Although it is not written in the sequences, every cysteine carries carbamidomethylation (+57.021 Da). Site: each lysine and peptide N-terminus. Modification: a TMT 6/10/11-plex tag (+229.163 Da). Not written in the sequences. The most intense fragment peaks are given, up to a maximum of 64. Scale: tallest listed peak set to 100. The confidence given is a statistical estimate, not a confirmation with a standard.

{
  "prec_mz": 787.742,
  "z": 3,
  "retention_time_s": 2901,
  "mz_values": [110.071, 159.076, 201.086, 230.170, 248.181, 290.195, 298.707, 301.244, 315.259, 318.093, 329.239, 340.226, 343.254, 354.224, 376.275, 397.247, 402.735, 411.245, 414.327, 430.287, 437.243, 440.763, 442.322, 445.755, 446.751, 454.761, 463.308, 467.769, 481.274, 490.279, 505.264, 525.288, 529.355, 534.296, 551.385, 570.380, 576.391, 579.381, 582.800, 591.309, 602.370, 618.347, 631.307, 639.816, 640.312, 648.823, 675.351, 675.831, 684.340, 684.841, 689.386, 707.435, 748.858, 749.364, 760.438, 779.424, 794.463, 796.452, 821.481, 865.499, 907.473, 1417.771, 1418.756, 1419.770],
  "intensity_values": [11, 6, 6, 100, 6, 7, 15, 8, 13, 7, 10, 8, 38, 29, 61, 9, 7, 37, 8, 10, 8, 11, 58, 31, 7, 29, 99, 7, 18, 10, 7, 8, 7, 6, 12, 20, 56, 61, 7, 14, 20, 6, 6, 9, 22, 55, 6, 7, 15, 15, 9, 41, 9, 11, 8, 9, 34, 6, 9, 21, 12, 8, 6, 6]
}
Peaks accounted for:
376.275	y(1)+ +K
463.308	y(2)+ +S
576.391	y(3)+ +I
794.463	y(5)+ +SM
865.499	y(6)+ +A
343.254	b(1)+ +L
442.322	b(2)+ +V
579.381	b(3)+ +H
290.195	b(3)++
707.435	b(4)+ +Q
354.224	b(4)++
821.481	b(5)+ +N
411.245	b(5)++
454.761	b(6)++ +S
490.279	b(7)++ +A
591.309	b(9)++ +SD
648.823	b(10)++ +D
684.340	b(11)++ +A
748.858	b(12)++ +E
402.735	b(5)-NH3++
445.755	b(6)-H2O++
481.274	b(7)-H2O++
582.800	b(9)-NH3++
639.816	b(10)-H2O++
640.312	b(10)-NH3++
675.831	b(11)-NH3++
315.259	a(1)+
414.327	a(2)+
551.385	a(3)+
159.076	internal SA
201.086	internal AE
318.093	internal SDD
110.071	immonium H
230.170	intact tag
684.841	b(11)++ isotope
749.364	b(12)++ isotope
Peptide call: LVHQNSASDDAEASMISK, near certain
Modified residues: only the fixed ones; Theoretical neutral mass: 2360.2048 Da; Share of listed intensity explained: 80%; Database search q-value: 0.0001; Residues the ladder does not order: S8-D9, S14-M15
Probable second peptide in the scan: GSMIAAPDPEK (2+, m/z 787.44): b(3)+ 505.264, y(3)+ 602.370, b(4)+ 618.347, b(5)+ 689.386

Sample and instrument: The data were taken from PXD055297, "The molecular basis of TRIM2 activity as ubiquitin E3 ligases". Species in the dataset: Homo sapiens and Mus musculus. Recorded for this sample: method: TMT isobaric labelling, high pH reversed-phase fractionation, nanoLC-MS/MS DDA; fraction: fraction 11. The digesting enzyme was trypsin. The experiment used HCD for fragmentation.